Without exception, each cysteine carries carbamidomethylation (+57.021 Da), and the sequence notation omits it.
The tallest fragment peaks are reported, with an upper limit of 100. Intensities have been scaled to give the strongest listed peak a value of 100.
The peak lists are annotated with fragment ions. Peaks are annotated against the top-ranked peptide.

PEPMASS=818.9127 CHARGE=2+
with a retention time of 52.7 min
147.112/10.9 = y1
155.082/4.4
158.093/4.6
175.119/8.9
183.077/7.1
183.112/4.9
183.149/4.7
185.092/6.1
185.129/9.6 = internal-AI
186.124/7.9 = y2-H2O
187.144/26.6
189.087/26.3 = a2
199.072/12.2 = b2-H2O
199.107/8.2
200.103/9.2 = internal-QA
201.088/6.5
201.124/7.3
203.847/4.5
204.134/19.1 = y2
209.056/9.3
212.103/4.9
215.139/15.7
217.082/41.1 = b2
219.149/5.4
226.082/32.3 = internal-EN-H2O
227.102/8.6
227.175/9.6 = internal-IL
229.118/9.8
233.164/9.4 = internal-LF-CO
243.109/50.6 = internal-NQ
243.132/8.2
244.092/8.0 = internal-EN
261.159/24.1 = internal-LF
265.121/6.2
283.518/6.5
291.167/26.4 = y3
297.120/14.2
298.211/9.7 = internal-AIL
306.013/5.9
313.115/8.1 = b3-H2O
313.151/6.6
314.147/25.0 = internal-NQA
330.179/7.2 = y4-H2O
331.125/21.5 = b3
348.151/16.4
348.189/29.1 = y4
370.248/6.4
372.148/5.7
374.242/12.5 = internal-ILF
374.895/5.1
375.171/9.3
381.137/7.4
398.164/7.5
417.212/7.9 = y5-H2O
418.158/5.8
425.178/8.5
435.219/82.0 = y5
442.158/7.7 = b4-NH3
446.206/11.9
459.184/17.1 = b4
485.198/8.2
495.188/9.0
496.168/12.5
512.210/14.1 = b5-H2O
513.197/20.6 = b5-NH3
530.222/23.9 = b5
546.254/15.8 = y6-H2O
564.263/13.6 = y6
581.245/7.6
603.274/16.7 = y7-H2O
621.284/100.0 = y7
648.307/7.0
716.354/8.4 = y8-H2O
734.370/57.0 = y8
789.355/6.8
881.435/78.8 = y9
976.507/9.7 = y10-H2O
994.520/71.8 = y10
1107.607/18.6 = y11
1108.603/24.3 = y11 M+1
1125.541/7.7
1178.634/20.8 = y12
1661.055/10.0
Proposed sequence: SENQAILFLGESGSGK 99%
PTMs: none
Molecular formula: C70H113N19O26
Calculated mass: 1635.8104 Da
Matched intensity: 75%
Bonds covered: 14 of 15
Precursor neutral mass: 1635.811 Da
Order not shown by the fragments: S1-E2

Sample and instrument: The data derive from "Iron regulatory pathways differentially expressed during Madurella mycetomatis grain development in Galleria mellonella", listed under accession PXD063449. Species sampled: Madurella mycetomatis. Sample details: strain: MM55; material: mycelia; treatment: iron limitation; time: 7 days; medium: iron-deplete yeast nitrogen base with glucose and glutamine, pH 6.5; extract: SDS lysate, FASP tryptic digest. Enzyme used for proteolysis: trypsin. These are HCD spectra acquired on Q Exactive.